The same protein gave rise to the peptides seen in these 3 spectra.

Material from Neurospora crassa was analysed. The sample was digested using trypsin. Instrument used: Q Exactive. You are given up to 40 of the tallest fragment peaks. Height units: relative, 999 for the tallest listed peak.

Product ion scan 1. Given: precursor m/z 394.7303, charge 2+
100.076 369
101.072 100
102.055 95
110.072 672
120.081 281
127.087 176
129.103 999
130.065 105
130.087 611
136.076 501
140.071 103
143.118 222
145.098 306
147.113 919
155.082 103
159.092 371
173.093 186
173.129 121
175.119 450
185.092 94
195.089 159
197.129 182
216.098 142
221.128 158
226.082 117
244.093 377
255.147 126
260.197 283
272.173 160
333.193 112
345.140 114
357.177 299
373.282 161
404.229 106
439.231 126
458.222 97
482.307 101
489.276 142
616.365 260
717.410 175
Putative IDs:
#1 ATNELLK	confident, 99%
Peak labels:
m/z 129.103: y1-H2O
m/z 147.113: y1
m/z 130.087: y1-NH3
m/z 145.098: a2
m/z 357.177: int NEL
m/z 260.197: y2
m/z 616.365: y5
m/z 173.093: b2
m/z 717.410: y6
m/z 373.282: y3
m/z 345.140: int TNE
m/z 155.082: b2-H2O
m/z 458.222: int TNEL
m/z 102.055: immonium E

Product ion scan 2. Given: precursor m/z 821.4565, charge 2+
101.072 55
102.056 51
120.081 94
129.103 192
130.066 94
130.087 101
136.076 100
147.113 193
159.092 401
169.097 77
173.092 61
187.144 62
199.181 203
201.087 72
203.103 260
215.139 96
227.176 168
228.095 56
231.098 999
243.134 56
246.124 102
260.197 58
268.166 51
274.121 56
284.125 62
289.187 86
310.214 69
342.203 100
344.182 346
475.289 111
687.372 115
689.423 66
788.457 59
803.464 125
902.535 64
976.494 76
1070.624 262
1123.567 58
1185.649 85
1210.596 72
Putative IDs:
#1 TELIDPAVNGTTGILK	confident, 99%
Peak labels:
m/z 231.098: b2
m/z 344.182: b3
m/z 1070.624: y11
m/z 203.103: a2
m/z 199.181: int LI-CO
m/z 147.113: y1
m/z 129.103: y1-H2O
m/z 227.176: int LI
m/z 803.464: y8
m/z 130.087: y1-NH3
m/z 342.203: int LID
m/z 215.139: int EL-CO
m/z 1185.649: y12
m/z 169.097: int PA
m/z 689.423: y7
m/z 902.535: y9
m/z 284.125: int DPA
m/z 260.197: y2
m/z 243.134: int EL
m/z 268.166: int PAV
m/z 102.056: immonium E

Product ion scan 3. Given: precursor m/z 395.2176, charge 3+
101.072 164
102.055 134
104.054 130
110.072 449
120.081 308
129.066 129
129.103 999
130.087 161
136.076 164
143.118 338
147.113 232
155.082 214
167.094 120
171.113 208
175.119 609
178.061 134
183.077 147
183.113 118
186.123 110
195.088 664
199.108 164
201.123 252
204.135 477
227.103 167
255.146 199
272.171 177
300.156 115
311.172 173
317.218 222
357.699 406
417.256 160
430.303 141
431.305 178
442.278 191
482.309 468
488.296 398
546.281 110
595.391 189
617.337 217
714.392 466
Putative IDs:
#1 AGLEVPEAGGKR	confident, 99%
Peak labels:
m/z 175.119: y1
m/z 714.392: y7
m/z 357.699: y7²⁺
m/z 488.296: y5
m/z 617.337: y6
m/z 101.072: a2
m/z 417.256: y4
m/z 102.055: immonium E
m/z 129.066: b2
m/z 300.156: int GLE

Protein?
Ketoreductase (NCU03358, Q7RXD8).

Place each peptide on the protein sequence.
TELIDPAVNGTTGILK (96-111), AGLEVPEAGGKR (255-266), ATNELLK (318-324).

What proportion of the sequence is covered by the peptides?
10% (35 of 346 residues).